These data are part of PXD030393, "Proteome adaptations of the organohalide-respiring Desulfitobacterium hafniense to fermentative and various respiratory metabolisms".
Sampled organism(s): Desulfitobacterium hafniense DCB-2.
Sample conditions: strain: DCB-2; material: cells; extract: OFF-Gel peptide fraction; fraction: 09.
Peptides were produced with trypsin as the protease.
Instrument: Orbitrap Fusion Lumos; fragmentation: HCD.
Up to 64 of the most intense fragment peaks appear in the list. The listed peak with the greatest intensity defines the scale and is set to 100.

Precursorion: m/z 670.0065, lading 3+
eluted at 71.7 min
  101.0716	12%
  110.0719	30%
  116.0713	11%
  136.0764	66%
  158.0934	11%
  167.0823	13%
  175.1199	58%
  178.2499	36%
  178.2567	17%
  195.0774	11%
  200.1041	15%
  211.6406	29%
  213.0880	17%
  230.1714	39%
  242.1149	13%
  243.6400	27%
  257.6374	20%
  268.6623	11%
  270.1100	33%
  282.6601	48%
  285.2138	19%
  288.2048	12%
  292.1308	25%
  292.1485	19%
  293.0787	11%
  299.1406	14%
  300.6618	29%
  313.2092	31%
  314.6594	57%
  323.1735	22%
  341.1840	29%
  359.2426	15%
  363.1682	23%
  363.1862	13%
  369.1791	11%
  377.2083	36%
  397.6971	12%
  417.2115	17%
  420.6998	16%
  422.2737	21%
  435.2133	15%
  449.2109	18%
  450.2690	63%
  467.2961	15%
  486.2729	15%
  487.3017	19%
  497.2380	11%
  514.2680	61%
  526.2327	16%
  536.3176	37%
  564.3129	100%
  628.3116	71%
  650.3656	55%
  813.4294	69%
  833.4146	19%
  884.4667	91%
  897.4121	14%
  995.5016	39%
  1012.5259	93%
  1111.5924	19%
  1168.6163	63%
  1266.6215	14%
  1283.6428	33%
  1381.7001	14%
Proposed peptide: [TMT6plex]-M[Oxidation]HNPN[Deamidated]GVQAYYQAIR
Est. probability: 0.99
Not ruled out: none found
Modified residues: a TMT 6/10/11-plex tag on the N-terminus, oxidation on M1 and deamidation on N5 | Chemical formula: C85[13C]4H135N24[15N]O26S | Precursor mass error: +7.0 ppm | Intensity explained: 73% | Cleavages seen: 14 of 14 | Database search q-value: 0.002 | Organism: Desulfitobacterium hafniense | Observed mass: 2006.998 Da | Order not fixed by the main ion series: none
Fragment matches:
101.07 immonium Q
110.07 immonium H
136.08 immonium Y
158.09 y1-17
175.12 y1
200.10 QA internal
213.09 PN[Deamidated] internal
230.17 cleaved tag
257.64 b2^2
270.11 PN[Deamidated]G internal
288.20 y2
292.13 YQ internal
314.66 b3^2
359.24 y3
363.17 QAY internal
363.19 b4^2
369.18 PN[Deamidated]GV internal
377.21 b1
420.70 b5^2
449.21 b6^2
450.27 b2-64
486.27 a2
487.30 y4
497.24 PN[Deamidated]GVQ internal
514.27 b2
526.23 QAYY internal
564.31 b3-64
628.31 b3
650.37 y5
813.43 y6
833.41 b6-64
884.47 y7
897.41 b6
995.50 y8-17
1012.53 y8
1111.59 y9
1168.62 y10
1266.62 y11-17
1283.64 y11